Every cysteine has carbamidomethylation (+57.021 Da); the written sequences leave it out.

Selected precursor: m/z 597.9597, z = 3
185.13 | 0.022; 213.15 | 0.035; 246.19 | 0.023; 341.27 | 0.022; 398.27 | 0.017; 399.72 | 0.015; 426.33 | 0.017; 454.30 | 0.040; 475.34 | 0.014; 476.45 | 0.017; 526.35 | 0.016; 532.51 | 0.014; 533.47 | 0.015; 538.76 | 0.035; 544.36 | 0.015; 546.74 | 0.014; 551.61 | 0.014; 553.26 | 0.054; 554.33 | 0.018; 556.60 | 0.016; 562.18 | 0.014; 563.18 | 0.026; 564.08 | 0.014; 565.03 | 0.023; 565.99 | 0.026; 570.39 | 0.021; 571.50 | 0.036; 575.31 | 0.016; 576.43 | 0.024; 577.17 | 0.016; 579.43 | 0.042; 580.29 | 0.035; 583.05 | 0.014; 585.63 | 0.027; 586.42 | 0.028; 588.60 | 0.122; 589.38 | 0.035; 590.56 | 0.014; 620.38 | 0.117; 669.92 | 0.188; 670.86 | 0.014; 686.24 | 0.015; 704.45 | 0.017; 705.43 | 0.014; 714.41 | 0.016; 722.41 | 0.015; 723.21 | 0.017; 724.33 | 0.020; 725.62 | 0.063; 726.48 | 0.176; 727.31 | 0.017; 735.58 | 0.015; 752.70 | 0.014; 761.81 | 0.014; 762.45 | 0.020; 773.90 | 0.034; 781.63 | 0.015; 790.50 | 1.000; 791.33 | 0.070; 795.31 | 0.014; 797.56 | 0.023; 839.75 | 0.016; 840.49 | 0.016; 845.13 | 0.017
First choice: LVGALVYYDGQHDDAR (confident, 99%)
Mods: none; Chemical formula: C79H118N22O26; Calculated mass: 1790.8588 Da; Explained intensity: 60%; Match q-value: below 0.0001; Order not shown by the fragments: L1-V2, G3-A4, Y8-D14, A15-R16
Annotation:
185.13 | 0.022 "a(2)"; 213.15 | 0.035 "b(2)"; 246.19 | 0.023 "y(2)"; 341.27 | 0.022 "b(4)"; 398.27 | 0.017 "?"; 399.72 | 0.015 "?"; 426.33 | 0.017 "?"; 454.30 | 0.040 "b(5)"; 475.34 | 0.014 "?"; 476.45 | 0.017 "?"; 526.35 | 0.016 "?"; 532.51 | 0.014 "?"; 533.47 | 0.015 "?"; 538.76 | 0.035 "y(9)^2+"; 544.36 | 0.015 "?"; 546.74 | 0.014 "?"; 551.61 | 0.014 "?"; 553.26 | 0.054 "b(6)"; 554.33 | 0.018 "b(6) iso1"; 556.60 | 0.016 "?"; 562.18 | 0.014 "?"; 563.18 | 0.026 "?"; 564.08 | 0.014 "?"; 565.03 | 0.023 "?"; 565.99 | 0.026 "?"; 570.39 | 0.021 "?"; 571.50 | 0.036 "?"; 575.31 | 0.016 "?"; 576.43 | 0.024 "?"; 577.17 | 0.016 "?"; 579.43 | 0.042 "?"; 580.29 | 0.035 "?"; 583.05 | 0.014 "?"; 585.63 | 0.027 "?"; 586.42 | 0.028 "?"; 588.60 | 0.122 "?"; 589.38 | 0.035 "?"; 590.56 | 0.014 "?"; 620.38 | 0.117 "y(10)^2+"; 669.92 | 0.188 "y(11)^2+"; 670.86 | 0.014 "?"; 686.24 | 0.015 "?"; 704.45 | 0.017 "?"; 705.43 | 0.014 "?"; 714.41 | 0.016 "?"; 722.41 | 0.015 "?"; 723.21 | 0.017 "?"; 724.33 | 0.020 "?"; 725.62 | 0.063 "?"; 726.48 | 0.176 "y(12)^2+"; 727.31 | 0.017 "?"; 735.58 | 0.015 "?"; 752.70 | 0.014 "?"; 761.81 | 0.014 "?"; 762.45 | 0.020 "?"; 773.90 | 0.034 "b(14)^2+"; 781.63 | 0.015 "?"; 790.50 | 1.000 "y(14)^2+"; 791.33 | 0.070 "?"; 795.31 | 0.014 "?"; 797.56 | 0.023 "?"; 839.75 | 0.016 "?"; 840.49 | 0.016 "?"; 845.13 | 0.017 "?"

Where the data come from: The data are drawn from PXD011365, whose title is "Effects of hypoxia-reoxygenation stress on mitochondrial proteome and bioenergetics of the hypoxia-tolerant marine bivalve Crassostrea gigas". Species: Magallana gigas. Sample details: material: gill mitochondria; extract: phosphoprotein-enriched mitochondrial proteins. The proteins had been digested by trypsin. Expect fragment mass errors of up to 0.5 m/z.